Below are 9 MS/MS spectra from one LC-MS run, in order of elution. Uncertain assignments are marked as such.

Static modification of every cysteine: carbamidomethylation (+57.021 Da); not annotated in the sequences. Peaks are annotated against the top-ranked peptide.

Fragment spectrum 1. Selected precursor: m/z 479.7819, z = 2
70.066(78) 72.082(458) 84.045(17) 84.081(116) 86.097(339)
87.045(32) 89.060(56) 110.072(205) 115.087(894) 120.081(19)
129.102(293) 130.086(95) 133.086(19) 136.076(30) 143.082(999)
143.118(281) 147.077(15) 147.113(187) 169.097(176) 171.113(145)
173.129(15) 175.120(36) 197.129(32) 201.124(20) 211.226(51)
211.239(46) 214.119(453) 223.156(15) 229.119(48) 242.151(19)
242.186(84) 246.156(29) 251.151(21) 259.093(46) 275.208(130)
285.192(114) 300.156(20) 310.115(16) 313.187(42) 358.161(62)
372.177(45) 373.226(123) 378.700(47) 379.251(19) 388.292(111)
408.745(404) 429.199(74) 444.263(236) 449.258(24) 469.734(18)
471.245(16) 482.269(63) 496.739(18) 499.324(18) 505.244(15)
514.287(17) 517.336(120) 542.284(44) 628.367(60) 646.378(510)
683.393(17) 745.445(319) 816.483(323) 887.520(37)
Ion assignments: 147.113 y1 +K, 275.208 y2 +K, 388.292 y3 +L, 517.336 y4 +E, 646.378 y5 +E, 745.445 y6 +V, 373.226 y6++, 816.483 y7 +A, 408.745 y7++, 887.520 y8 +A, 444.263 y8++, 143.082 b2 +AA, 214.119 b3 +A, 313.187 b4 +V, 129.102 y1-H2O, 130.086 y1-NH3, 499.324 y4-H2O, 628.367 y5-H2O, 115.087 a2, 285.192 a4, 143.118 internal AV-CO, 171.113 internal AV, 201.124 internal VE-CO, 229.119 internal VE, 242.151 internal AAV, 242.186 internal LK, 259.093 internal EE, 300.156 internal AVE, 358.161 internal VEE, 372.177 internal EEL, 429.199 internal AVEE, 471.245 internal VEEL, 72.082 immonium V, 84.045 immonium E-H2O, 84.081 immonium K-NH3, 86.097 immonium L/I
Sequence: AAAVEELKK
How sure: 99%

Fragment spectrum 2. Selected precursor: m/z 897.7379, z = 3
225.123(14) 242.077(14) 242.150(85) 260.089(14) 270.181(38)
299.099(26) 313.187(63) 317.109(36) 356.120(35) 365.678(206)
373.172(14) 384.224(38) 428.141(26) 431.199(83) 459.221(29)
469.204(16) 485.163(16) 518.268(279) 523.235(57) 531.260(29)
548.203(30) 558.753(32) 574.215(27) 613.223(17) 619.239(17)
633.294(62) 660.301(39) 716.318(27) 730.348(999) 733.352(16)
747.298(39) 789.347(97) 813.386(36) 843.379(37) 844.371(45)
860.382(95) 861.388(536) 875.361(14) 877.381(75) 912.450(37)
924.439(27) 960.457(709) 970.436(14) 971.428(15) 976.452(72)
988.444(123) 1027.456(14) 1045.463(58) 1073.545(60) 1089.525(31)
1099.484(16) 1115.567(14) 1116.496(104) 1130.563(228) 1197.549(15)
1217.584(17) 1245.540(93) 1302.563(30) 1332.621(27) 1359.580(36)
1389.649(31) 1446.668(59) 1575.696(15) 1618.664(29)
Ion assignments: 518.268 y5, 633.294 y6 +D, 730.348 y7 +P, 365.678 y7++, 861.388 y8 +M, 431.199 y8++, 960.457 y9 +V, 1073.545 y10 +I, 1130.563 y11 +G, 1217.584 y12 +S, 1332.621 y13 +N(deam), 1389.649 y14 +G, 1446.668 y15 +G, 1575.696 y16 +E, 242.150 b2 +LQ, 313.187 b3 +A, 384.224 b4 +A, 531.260 b5 +M(ox), 660.301 b6 +E, 789.347 b7 +E, 860.382 b8 +A, 988.444 b9 +Q, 1045.463 b10 +G, 1116.496 b11 +A, 1245.540 b12 +E, 1302.563 b13 +G, 1359.580 b14 +G, 1618.664 b17 +N(deam)SG, 843.379 y8-H2O, 225.123 b2-NH3, 924.439 b9-CH4SO, 970.436 b9-H2O, 1027.456 b10-H2O, 242.077 internal GN(deam)S-H2O, 260.089 internal GN(deam)S, 270.181 internal GIV, 317.109 internal GGN(deam)S, 373.172 internal N(deam)SGI
Sequence: LQAAM(ox)EEAQGAEGGN(deam)SGIVMPDGSQAR
How sure: 98%

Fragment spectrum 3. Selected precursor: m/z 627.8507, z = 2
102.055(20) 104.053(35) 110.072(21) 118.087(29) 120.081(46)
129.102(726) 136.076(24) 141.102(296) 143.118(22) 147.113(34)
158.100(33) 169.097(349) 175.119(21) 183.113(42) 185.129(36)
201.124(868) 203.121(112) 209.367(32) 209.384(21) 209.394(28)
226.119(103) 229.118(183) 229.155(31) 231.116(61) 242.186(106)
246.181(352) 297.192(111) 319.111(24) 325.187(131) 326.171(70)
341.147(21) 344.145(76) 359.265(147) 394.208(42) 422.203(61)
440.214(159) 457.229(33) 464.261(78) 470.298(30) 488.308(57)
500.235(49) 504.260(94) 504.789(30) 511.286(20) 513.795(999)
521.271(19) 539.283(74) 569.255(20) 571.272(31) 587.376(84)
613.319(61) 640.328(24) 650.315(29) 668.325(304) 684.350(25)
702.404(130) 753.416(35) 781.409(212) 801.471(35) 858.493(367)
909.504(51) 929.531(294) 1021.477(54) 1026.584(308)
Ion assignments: 118.087 y1 +V, 246.181 y2 +K, 359.265 y3 +I, 488.308 y4 +E, 587.376 y5 +V, 702.404 y6 +D, 801.471 y7 +V, 858.493 y8 +G, 929.531 y9 +A, 1026.584 y10 +P, 513.795 y10++, 229.118 b2 +DL, 326.171 b3 +P, 668.325 b7, 229.155 y2-NH3, 470.298 y4-H2O, 504.789 y10-H2O++, 650.315 b7-H2O, 201.124 a2, 640.328 a7, 141.102 internal PA-CO, 169.097 internal PA, 226.119 internal PAG, 242.186 internal IK, 325.187 internal PAGV, 344.145 internal DVE, 440.214 internal PAGVD, 457.229 internal DVEI, 539.283 internal PAGVDV, 102.055 immonium E
Sequence: DLPAGVDVEIKV
How sure: 99%

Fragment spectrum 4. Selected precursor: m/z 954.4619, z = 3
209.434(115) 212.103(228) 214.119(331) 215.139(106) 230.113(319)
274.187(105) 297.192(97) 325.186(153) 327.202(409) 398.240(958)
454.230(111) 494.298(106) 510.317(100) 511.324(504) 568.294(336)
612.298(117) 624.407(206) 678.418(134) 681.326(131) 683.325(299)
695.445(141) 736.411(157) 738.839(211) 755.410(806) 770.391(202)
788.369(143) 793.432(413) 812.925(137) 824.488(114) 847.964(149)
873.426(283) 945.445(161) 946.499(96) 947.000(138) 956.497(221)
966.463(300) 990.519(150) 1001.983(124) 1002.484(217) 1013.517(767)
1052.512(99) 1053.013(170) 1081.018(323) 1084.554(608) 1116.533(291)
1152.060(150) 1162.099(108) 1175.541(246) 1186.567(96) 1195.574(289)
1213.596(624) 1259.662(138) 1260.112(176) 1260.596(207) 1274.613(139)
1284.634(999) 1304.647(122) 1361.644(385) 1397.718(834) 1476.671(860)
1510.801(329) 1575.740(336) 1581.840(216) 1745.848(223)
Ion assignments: 568.294 y4, 683.325 y5 +D, 945.445 y7 +YV, 1175.541 y9 +TE, 1274.613 y10 +V, 1361.644 y11 +S, 681.326 y11++, 1476.671 y12 +N(deam), 738.839 y12++, 1575.740 y13 +V, 788.369 y13++, 1745.848 y15 +GL, 873.426 y15++, 966.463 y16++ +W, 1001.983 y17++ +A, 1052.512 y18++ +T, 1081.018 y19++ +G, 1152.060 y21++ +AA, 1195.574 y22++ +S, 230.113 b3 +GAT, 1116.533 b12, 1186.567 y22-H2O++, 212.103 b3-H2O, 325.186 b4-H2O, 454.230 b5-H2O, 612.298 b7-H2O, 1002.484 y17++ 13C, 1053.013 y18++ 13C
Sequence: GATLESAAGTAWGLVN(deam)SVTEYVDHQQR
How sure: 99%

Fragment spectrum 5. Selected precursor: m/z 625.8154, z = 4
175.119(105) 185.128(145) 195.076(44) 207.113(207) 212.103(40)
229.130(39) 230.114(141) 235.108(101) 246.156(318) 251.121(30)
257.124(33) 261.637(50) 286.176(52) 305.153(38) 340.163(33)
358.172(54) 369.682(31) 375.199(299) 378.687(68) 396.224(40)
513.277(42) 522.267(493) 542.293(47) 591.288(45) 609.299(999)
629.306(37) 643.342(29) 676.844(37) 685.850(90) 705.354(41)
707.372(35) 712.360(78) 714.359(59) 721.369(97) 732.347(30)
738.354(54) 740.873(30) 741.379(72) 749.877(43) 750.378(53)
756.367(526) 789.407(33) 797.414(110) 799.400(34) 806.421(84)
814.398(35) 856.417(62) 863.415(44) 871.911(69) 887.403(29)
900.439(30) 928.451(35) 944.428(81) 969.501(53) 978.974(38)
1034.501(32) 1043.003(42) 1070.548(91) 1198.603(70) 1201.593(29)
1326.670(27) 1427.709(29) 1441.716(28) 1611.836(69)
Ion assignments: 175.119 y1 +R, 246.156 y2 +A, 375.199 y3 +E, 522.267 y4 +F, 261.637 y4++, 609.299 y5 +S, 305.153 y5++, 756.367 y6 +F, 378.687 y6++, 887.403 y7 +M, 944.428 y8 +G, 749.877 y13++, 814.398 y14++ +E, 871.911 y15++ +D, 928.451 y16++ +L, 978.974 y17++ +T, 1043.003 y18++ +Q, 738.354 y19+++ +Q, 185.128 b2 +AL, 286.176 b3 +T, 542.293 b5 +QQ, 643.342 b6 +T, 685.850 b12++, 1441.716 b13 +A, 721.369 b13++, 1611.836 b15 +LG, 806.421 b15++, 229.130 y2-NH3, 358.172 y3-NH3, 591.288 y5-H2O, 369.682 y6-H2O++, 740.873 y13-H2O++, 1034.501 y18-NH3++, 396.224 b4-H2O, 676.844 b12-H2O++, 712.360 b13-H2O++, 797.414 b15-H2O++, 207.113 internal FS-CO, 212.103 internal TQ-H2O, 230.114 internal TQ, 235.108 internal FS, 257.124 internal QQ, 741.379 y13-H2O++ 13C, 750.378 y13++ 13C
Sequence: ALTQQTLDEVRDALGMFSFEAR at M+2
How sure: 99%

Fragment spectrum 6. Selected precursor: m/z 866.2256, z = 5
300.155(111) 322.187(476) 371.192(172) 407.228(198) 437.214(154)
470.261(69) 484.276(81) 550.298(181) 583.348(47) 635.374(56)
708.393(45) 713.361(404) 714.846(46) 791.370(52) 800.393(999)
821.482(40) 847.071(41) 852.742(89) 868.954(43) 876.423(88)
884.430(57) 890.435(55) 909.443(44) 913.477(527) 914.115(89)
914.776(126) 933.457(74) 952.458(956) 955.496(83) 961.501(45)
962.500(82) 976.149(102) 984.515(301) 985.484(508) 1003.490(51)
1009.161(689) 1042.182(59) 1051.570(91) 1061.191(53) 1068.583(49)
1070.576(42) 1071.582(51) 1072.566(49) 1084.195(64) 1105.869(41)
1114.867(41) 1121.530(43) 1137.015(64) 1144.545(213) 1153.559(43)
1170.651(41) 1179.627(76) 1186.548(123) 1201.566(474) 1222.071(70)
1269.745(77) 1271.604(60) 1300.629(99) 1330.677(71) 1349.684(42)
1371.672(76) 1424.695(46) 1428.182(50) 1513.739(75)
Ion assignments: 322.187 y2 +FR, 437.214 y3 +D, 550.298 y4 +L, 713.361 y5 +Y, 800.393 y6 +S, 913.477 y7 +L, 984.515 y8 +A, 1144.545 y9 +C, 1201.566 y10 +G, 1300.629 y11 +V, 1371.672 y12 +A, 300.155 b3 +IDA, 371.192 b4 +A, 484.276 b5 +L, 583.348 b6 +V, 1349.684 b14, 1153.559 b22++, 852.742 b24+++ +YS, 890.435 b25+++ +L, 914.115 b26+++ +A, 1428.182 b27++ +D, 952.458 b27+++, 985.484 b28+++ +V, 1009.161 b29+++ +A, 1042.182 b30+++ +V, 1061.191 b31+++ +G
Sequence: IDAALVAMAHGLADRPFCTGTHYSLADVAVGCALSYLDFR at M+2
How sure: 99%

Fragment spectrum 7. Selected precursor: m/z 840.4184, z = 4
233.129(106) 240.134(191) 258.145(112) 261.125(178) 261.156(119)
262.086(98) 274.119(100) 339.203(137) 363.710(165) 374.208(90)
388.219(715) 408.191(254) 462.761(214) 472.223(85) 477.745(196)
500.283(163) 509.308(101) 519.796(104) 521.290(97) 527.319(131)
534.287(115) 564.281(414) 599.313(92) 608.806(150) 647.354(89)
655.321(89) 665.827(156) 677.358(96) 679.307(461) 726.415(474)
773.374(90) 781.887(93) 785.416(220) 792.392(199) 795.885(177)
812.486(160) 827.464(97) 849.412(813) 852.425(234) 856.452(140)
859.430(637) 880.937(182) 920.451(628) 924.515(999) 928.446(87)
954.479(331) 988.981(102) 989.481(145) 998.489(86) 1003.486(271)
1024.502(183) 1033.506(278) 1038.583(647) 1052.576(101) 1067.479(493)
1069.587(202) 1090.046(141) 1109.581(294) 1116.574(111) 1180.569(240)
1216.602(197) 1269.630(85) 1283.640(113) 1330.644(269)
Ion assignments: 261.156 y2 +NK, 1067.479 y10, 1180.569 y11 +L, 500.283 b4, 647.354 b5 +F, 859.430 b7 +PD, 1216.602 b10 +PLM(ox), 608.806 b10++, 1330.644 b11 +N, 665.827 b11++, 795.885 b13++ +PY, 852.425 b14++ +L, 880.937 b15++ +G, 954.479 b16++ +F, 1033.506 b18++ +SA, 1090.046 b19++ +L, 988.981 b17-H2O++, 989.481 b17-NH3++, 1024.502 b18-H2O++, 374.208 internal PYL, 472.223 internal PLM(ox)N
Sequence: IETRFPDPLM(ox)NPYLGFSALLMAGLDGVM(diox)NK
How sure: 25%
Other possibilities: IETRFPDPLM(ox)NPYLGFSALLM(diox)AGLDGVMNK - 15%; another sequence or form - 60%
The site of the modification is ambiguous.

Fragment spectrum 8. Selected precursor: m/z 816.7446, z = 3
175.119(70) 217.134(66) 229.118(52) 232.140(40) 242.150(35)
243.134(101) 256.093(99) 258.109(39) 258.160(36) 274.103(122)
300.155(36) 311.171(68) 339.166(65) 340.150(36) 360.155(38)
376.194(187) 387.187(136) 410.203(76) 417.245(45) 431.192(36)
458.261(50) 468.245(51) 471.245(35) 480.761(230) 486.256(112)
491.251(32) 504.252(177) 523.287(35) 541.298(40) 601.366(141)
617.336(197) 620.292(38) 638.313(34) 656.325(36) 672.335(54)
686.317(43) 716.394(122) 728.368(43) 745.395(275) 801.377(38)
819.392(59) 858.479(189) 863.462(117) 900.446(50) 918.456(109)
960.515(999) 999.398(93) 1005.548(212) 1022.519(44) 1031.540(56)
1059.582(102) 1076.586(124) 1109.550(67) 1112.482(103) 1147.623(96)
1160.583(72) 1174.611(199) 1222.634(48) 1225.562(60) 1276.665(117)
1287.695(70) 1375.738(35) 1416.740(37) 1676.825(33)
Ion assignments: 175.119 y1 +R, 232.140 y2 +G, 376.194 y4 +GS, 504.252 y5 +Q, 617.336 y6 +I, 745.395 y7 +Q, 858.479 y8 +L, 1005.548 y9 +F, 1076.586 y10 +A, 1147.623 y11 +A, 1276.665 y12 +E, 1375.738 y13 +V, 1676.825 y16 +DDA, 274.103 b3 +GSE, 387.187 b4 +L, 486.256 b5 +V, 672.335 b6 +W, 728.368 y7-NH3, 1022.519 y19-NH3++, 256.093 b3-H2O, 468.245 b5-H2O, 458.261 a5, 300.155 internal AVE
Sequence: GSELVWVDDAVEAAFLQIQGSGR at M+1
How sure: 99%

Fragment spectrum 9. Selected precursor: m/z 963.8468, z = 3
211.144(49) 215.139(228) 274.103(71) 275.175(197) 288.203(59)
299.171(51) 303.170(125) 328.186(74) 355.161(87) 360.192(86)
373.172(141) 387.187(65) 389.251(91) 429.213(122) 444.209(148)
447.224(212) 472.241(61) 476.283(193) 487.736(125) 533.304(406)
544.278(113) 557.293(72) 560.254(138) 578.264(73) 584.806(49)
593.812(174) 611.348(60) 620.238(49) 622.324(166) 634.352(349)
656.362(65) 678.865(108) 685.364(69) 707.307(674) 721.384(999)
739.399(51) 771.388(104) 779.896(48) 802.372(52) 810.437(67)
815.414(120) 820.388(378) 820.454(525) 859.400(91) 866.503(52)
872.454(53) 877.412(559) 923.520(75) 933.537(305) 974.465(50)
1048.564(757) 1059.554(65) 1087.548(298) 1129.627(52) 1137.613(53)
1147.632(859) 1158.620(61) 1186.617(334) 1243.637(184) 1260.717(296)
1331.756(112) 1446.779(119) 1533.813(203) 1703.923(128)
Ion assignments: 288.203 y2 +LR, 389.251 y3 +T, 476.283 y4 +S, 533.304 y5 +G, 634.352 y6 +T, 721.384 y7 +S, 820.454 y8 +V, 933.537 y9 +L, 1048.564 y10 +D, 1147.632 y11 +V, 1260.717 y12 +I, 1331.756 y13 +A, 1446.779 y14 +D, 1533.813 y15 +S, 1703.923 y17 +GL, 303.170 b2 +(+26)-LY, 360.192 b3 +G, 447.224 b4 +S, 578.264 b5 +M, 707.307 b6 +E, 820.388 b7 +L, 877.412 b8 +G, 974.465 b9 +P, 1087.548 b10 +L, 1186.617 b11 +V, 1243.637 b12 +G, 1129.627 y11-H2O, 429.213 b4-H2O, 560.254 b5-H2O, 859.400 b8-H2O, 275.175 a2, 1059.554 a10, 1158.620 a11, 211.144 internal PL, 215.139 internal TL, 274.103 internal SDA, 328.186 internal IVD, 373.172 internal GLSD, 387.187 internal LSDA
Sequence: (+26)-LYGSMELGPLVGLSDAIVDLVSTGSTLR
How sure: 85%
Other possibilities: another sequence or form - 15%

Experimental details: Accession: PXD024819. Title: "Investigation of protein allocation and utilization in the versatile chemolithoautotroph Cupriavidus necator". The sample was prepared from Cupriavidus necator H16. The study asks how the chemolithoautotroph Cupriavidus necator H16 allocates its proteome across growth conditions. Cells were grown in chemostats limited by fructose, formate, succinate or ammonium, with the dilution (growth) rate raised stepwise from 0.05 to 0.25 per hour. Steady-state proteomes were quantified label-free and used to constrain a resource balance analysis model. Sample details: strain: H16 (DSM 428); genome: GCA_000009285.2; material: whole cells; setting: chemostat steady state; medium: minimal medium, ammonium limitation (fructose carbon source); dilution rate: 0.20 per hour. Peptides were produced with trypsin as the protease. MS instrument: Q Exactive HF | fragmentation: HCD.